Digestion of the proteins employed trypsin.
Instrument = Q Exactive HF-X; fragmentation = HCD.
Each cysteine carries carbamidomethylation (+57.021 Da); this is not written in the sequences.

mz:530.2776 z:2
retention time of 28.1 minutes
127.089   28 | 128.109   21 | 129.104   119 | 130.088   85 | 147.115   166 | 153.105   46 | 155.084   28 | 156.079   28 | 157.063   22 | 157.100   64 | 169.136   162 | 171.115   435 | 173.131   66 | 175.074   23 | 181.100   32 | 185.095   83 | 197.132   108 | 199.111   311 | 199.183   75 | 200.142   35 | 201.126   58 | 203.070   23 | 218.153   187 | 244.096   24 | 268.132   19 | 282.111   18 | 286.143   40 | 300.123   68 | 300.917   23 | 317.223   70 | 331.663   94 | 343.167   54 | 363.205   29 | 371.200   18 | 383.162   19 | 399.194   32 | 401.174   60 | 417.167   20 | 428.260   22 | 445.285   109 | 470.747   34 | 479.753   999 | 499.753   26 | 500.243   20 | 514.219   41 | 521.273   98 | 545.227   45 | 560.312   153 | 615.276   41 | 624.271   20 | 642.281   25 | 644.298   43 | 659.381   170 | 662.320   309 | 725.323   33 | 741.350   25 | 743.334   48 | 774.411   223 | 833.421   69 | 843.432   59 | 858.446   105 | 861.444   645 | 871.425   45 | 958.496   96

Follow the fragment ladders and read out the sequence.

For precursor m/z 530.2776 and charge 2+: neutral mass 1058.541 Da.

y ions in order from the C-terminus, measured from water plus a proton (19.018):
y1 147.115: +128.097 = K
y2 218.153: +71.038 = A
y3 317.223: +99.070 = V
y4 445.285: +128.062 = Q
y5 560.312: +115.027 = D
y6 659.381: +99.069 = V
y7 774.411: +115.030 = D
y8 861.444: +87.033 = S
y9 958.496: +97.052 = P
From the final y ion to the full peptide (MH+): 101.05 = T

Stepping through the b ions from the N-terminus, beginning from a proton (1.007):
b2 199.111: +198.104 = possibly P + T
b3 286.143: +87.032 = S
b4 401.174: +115.031 = D
b5 500.243: +99.069 = V
b6 615.276: +115.033 = D
b7 743.334: +128.058 = Q
Step from the last b ion to MH+ less water: 298.20 = a stretch of undetermined residues

The matched sequence, TPSDVDQVAK, has a theoretical mass of 1058.524 Da.

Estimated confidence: 99%
Ions assigned: y1 (147.115) | y2 (218.153) | y3 (317.223) | y4 (445.285) | y5 (560.312) | y6 (659.381) | y7 (774.411) | y8 (861.444) | y9 (958.496) | y9 2+ (479.753) | b2 (199.111) | b3 (286.143) | b4 (401.174) | b5 (500.243) | b6 (615.276) | b7 (743.334) | y1-H2O (129.104) | y1-NH3 (130.088) | y2-H2O (200.142) | y2-NH3 (201.126) | y4-NH3 (428.260) | y8-H2O (843.432) | y9-H2O 2+ (470.747) | b2-H2O (181.100) | b3-H2O (268.132) | b4-H2O (383.162) | b7-H2O (725.323) | a2 (171.115) | parent-H2O 2+ (521.273) | int. PS-CO (157.100) | int. SD-CO (175.074) | int. PS (185.095) | int. SD (203.070) | int. DQ (244.096) | int. PSD-H2O (282.111) | int. PSD (300.123) | int. VDQ (343.167) | int. PSDV (399.194) | int. SDVD (417.167) | int. PSDVD (514.219) | int. PSDVDQ (642.281)